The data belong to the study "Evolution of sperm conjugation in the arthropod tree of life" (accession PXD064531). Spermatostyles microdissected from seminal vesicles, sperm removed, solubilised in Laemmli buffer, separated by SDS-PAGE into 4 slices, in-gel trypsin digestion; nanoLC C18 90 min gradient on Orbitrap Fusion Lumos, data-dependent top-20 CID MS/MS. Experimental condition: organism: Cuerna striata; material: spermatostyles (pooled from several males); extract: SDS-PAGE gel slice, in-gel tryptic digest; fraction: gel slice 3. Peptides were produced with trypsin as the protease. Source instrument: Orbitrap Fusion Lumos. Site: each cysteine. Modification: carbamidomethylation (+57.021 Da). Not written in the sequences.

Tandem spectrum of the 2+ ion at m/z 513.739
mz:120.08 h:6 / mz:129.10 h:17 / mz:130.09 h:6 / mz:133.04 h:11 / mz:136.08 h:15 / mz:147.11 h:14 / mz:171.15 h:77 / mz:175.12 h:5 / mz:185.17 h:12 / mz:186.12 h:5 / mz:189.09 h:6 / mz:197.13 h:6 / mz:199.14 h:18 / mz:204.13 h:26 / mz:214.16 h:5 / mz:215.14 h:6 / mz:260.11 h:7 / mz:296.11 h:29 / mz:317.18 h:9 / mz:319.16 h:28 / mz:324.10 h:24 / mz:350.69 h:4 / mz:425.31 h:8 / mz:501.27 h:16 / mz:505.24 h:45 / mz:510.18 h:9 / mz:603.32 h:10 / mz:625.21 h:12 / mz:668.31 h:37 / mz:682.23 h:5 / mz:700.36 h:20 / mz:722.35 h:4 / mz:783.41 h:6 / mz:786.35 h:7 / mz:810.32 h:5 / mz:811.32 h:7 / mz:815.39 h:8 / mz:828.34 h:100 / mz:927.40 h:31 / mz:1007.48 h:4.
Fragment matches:
129.10 → y1-H2O
130.09 → y1-NH3
133.04 → Imm-C(cam)
136.08 → Imm-Y
147.11 → y1
171.15 → a2
186.12 → y2-H2O
199.14 → b2
204.13 → y2
260.11 → internal VC
296.11 → internal CY-CO
319.16 → y3
324.10 → internal CY
505.24 → y4
510.18 → internal CYW
625.21 → internal CYWD
668.31 → y5
810.32 → y6-H2O
828.34 → y6
927.40 → y7
First choice: VVCYWDGK (secure, 99%)
Molecular formula: C47H67N11O13S
Intensity explained: 77%
Bonds covered: 7 of 7
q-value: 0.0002
Order taken from the database: none